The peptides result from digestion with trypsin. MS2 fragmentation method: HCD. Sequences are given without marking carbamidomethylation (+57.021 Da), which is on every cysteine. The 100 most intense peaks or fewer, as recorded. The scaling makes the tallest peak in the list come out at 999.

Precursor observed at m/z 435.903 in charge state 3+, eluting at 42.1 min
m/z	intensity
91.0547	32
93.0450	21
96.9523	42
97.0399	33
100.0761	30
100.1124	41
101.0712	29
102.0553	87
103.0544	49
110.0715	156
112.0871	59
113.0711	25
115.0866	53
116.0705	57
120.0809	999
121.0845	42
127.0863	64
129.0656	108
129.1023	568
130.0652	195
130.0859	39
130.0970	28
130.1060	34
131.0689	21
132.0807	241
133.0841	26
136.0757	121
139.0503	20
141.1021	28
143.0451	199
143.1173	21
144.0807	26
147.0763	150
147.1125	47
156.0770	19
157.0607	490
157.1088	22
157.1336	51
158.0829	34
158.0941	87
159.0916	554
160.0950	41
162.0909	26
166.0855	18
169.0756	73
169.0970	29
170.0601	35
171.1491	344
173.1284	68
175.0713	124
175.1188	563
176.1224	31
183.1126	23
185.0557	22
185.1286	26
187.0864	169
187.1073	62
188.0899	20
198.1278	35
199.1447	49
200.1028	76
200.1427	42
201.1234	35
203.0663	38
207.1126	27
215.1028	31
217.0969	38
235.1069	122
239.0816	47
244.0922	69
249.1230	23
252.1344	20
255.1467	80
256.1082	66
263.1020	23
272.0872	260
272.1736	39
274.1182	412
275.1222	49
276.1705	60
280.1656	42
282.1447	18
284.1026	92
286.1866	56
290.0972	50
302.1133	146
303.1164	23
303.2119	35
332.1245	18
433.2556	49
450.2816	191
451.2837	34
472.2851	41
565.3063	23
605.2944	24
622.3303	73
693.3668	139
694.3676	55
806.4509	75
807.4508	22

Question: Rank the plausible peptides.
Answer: VVDWLAGDFKR
Confidence: secure, 99%
Alternative assignments: none in contention

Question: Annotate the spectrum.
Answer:
175.1188 y1+
303.2119 y2+
450.2816 y3+
565.3063 y4+
622.3303 y5+
693.3668 y6+
806.4509 y7+
199.1447 b2+
157.1088 y1-H2O+
158.0941 y1-NH3+
286.1866 y2-NH3+
433.2556 y3-NH3+
171.1491 a2+
244.0922 AGD internal
112.0871 immonium R-NH3
120.0809 immonium F
159.0916 immonium W
121.0845 immonium F iso1
160.0950 immonium W iso1
176.1224 y1+ iso1
451.2837 y3+ iso1
694.3676 y6+ iso1
807.4508 y7+ iso1

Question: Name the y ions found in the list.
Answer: y1, y2, y3, y4, y5, y6 and y7.

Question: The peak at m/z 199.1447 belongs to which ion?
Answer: Ion b2+ is the peak at m/z 199.1447: the first 2 residues (VV), charge 1+.

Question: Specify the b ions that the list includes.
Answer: b2.